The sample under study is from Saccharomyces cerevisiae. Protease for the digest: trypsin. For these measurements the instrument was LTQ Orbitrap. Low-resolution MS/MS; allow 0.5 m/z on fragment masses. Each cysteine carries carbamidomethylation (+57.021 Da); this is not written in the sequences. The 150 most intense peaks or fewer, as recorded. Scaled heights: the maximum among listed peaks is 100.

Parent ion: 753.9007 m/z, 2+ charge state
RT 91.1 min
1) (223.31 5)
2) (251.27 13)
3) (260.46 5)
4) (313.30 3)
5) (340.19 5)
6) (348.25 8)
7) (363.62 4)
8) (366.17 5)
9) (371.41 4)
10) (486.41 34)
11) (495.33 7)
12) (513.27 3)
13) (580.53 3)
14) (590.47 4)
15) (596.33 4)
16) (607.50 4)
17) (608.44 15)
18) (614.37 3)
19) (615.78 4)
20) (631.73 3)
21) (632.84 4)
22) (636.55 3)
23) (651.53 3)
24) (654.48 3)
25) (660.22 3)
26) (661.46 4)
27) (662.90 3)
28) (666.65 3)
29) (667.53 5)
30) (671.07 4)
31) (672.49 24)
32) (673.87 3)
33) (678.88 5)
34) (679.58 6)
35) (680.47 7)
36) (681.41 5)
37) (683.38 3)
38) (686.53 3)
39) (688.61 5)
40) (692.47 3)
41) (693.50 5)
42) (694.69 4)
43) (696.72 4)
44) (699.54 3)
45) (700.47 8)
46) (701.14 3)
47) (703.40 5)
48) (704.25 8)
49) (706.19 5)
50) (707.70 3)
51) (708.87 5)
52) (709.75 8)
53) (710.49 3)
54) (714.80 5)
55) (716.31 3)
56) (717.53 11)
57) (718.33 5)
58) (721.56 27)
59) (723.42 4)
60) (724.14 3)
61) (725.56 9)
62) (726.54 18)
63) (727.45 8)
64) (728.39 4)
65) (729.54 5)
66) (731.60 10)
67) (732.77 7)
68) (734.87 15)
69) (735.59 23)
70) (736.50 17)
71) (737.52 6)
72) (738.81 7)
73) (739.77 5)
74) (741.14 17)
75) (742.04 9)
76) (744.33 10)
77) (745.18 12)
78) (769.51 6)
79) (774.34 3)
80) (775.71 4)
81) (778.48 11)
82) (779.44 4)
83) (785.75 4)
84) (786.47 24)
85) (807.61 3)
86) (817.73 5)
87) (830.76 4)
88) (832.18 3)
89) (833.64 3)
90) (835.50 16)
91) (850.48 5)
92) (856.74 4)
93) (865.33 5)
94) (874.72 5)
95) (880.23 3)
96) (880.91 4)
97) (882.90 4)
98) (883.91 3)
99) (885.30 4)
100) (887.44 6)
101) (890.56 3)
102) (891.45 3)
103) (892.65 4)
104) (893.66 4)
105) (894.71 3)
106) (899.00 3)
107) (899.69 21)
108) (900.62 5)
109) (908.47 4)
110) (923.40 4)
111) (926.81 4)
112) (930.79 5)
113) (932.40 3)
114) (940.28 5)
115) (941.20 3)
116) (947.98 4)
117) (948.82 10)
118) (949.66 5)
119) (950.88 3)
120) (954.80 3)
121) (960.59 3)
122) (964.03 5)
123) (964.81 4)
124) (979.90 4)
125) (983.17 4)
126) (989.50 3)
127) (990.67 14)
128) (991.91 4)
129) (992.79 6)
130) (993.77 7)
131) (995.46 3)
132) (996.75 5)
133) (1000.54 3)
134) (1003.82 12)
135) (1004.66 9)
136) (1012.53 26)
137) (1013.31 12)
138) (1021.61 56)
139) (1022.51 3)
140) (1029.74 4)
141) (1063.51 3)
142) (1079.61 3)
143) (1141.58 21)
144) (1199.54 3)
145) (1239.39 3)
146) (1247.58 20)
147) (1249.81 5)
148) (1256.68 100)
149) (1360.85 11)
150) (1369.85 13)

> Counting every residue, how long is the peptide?
12 residues.

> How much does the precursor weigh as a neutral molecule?
1505.787 Da, the result of (m/z minus 1.00728) times 2.

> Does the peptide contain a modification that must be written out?
No modifications to list.

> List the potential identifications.
HIDELLNWPELK
How sure: near certain, 99%

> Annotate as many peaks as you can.
223.31 = a2; 251.27 = b2; 348.25 = b3-H2O; 486.41 = y4; 495.33 = b4; 590.47 = b5-H2O; 608.44 = b5; 654.48 = y5-H2O; 672.49 = y5; 721.56 = b6; 745.18 = prec-H2O++; 769.51 = y6-NH3; 786.47 = y6; 835.50 = b7; 899.69 = y7; 900.62 = y7 isotope; 1021.61 = b8; 1022.51 = b8 isotope; 1141.58 = y9; 1247.58 = b10; 1256.68 = y10; 1360.85 = b11; 1369.85 = y11

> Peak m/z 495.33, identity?
The ion at m/z 495.33 is b4, corresponding to the first 4 residues (HIDE), charge 1+.

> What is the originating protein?
Uncharacterized oxidoreductase YJR096W (YJR096W, P47137), residues 152 to 163.